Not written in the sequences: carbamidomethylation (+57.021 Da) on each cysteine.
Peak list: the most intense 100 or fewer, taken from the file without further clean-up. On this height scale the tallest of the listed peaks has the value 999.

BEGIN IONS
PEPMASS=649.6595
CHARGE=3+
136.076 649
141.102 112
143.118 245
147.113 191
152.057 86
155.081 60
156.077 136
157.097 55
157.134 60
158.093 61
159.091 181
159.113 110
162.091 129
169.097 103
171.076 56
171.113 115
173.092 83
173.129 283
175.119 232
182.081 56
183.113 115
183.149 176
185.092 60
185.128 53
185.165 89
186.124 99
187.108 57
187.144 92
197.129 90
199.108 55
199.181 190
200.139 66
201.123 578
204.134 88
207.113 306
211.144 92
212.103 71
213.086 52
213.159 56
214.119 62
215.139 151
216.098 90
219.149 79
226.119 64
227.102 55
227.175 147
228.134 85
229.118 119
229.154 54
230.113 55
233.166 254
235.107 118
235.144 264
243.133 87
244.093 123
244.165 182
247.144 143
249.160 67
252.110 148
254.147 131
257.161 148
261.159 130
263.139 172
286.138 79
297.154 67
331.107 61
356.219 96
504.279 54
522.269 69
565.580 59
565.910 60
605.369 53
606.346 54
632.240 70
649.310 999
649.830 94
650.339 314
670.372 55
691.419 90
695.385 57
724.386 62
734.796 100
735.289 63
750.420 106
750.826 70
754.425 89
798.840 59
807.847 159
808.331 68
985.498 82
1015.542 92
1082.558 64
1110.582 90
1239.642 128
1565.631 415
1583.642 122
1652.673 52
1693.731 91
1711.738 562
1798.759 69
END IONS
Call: FLSCTVEADGIHLVTER
Estimated confidence: 0.90
PTMs: only the fixed ones
Theoretical neutral mass: 1945.9568 Da
Precursor mass error: -0.0 ppm
Bond coverage: 6 of 16
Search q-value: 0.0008
Protein match: Protein-associating with the carboxyl-terminal domain of ezrin (Scyl3, Q9DBQ7)
Residues: 68-84
Taxon: Mus musculus
Precursor neutral mass: 1945.957 Da
Order not fixed by the main ion series: F1-L2, S3-V6, A8-I11, H12-L13, V14-E16
Annotation: a2 (233.166); y1 (175.119); b2 (261.159); y11 (1239.642); y10 (1110.582); y6 (754.425); y1-NH3 (158.093); y4 (504.279)

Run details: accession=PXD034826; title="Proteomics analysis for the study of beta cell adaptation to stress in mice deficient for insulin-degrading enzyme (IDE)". The biological material was derived from Mus musculus. Sample conditions: strain: NOD; material: pancreatic islets. The proteins were cleaved with trypsin. Source instrument: timsTOF. Fragments with a clear isotope pattern were recalculated as singly charged ions.